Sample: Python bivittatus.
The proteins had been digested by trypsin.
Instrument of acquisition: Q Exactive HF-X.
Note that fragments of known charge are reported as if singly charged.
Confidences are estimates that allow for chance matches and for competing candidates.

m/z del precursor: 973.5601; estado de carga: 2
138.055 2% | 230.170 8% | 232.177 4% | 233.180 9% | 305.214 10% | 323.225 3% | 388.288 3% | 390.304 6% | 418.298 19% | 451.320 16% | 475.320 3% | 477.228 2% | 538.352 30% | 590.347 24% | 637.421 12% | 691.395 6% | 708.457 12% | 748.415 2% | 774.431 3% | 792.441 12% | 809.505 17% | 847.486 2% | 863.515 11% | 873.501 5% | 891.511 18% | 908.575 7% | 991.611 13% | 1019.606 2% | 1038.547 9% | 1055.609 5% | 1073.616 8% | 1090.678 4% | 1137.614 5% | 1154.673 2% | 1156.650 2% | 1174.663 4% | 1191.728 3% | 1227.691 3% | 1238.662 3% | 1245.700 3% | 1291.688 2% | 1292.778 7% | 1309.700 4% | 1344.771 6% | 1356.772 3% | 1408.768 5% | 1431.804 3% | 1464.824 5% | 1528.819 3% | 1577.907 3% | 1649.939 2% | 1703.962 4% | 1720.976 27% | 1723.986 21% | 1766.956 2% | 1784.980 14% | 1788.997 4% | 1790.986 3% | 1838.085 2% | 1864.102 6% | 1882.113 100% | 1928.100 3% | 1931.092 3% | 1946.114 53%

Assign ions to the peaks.
y1 = 451.320, y2 = 538.352, y3 = 637.421, y4 = 708.457, y5 = 809.505, y6 = 908.575, y7 = 1055.609, y8 = 1154.673, y10 = 1356.772, y12 = 1528.819, b1 = 418.298, b2 = 475.320, b3 = 590.347, b4 = 691.395, b5 = 792.441, b6 = 891.511, b7 = 1038.547, b8 = 1137.614, b9 = 1238.662, b10 = 1309.700, b11 = 1408.768, y7-CH4SO = 991.611, y8-CH4SO = 1090.678, y9-CH4SO = 1191.728, y10-CH4SO = 1292.778, y12-CH4SO = 1464.824, b5-H2O = 774.431, b6-H2O = 873.501, b8-CH4SO = 1073.616, b9-CH4SO = 1174.663, b10-CH4SO = 1245.700, b10-H2O = 1291.688, b11-CH4SO = 1344.771, b12-CH4SO = 1431.804, a1 = 390.304, a6 = 863.515, precursor = 1946.114, tag ion = 305.214

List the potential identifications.
[TMTpro]-LGDTTVM[Oxidation]VTAVSK[TMTpro] (secure)

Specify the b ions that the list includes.
b1, b2, b3, b4, b5, b6, b7, b8, b9, b10 and b11.